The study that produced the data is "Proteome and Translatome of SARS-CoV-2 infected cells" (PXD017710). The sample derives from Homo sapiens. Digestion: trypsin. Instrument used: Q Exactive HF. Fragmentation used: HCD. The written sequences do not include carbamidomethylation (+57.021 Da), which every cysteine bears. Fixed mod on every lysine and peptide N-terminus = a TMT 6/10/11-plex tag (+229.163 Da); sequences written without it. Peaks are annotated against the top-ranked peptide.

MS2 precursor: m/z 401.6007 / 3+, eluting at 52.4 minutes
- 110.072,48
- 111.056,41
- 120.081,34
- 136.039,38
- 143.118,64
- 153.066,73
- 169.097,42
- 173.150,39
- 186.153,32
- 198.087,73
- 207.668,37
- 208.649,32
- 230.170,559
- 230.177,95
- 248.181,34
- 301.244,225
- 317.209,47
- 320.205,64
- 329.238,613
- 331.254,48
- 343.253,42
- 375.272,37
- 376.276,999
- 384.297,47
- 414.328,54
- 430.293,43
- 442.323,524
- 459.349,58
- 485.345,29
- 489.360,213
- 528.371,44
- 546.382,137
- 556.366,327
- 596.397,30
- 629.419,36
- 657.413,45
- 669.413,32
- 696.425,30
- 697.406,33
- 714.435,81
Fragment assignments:
* 376.276 = y1 +K
* 489.360 = y2 +I
* 546.382 = y3 +G
* 329.238 = b1 +V
* 442.323 = b2 +I
* 556.366 = b3 +N
* 657.413 = b4 +T
* 714.435 = b5 +G
* 629.419 = y4-H2O
* 696.425 = b5-H2O
* 697.406 = b5-NH3
* 301.244 = a1
* 414.328 = a2
* 528.371 = a3
* 230.170 = cleaved tag
Best hit: VINTGIK, confident, 99%
Molecular formula: C49[13C]8H101N11[15N]2O14
Intensity explained: 77%
Protein: RNA cytosine C(5)-methyltransferase NSUN2 (NSUN2, Q08J23)
Location: 580-586
Organism: Homo sapiens
Order not fixed by the main ion series: none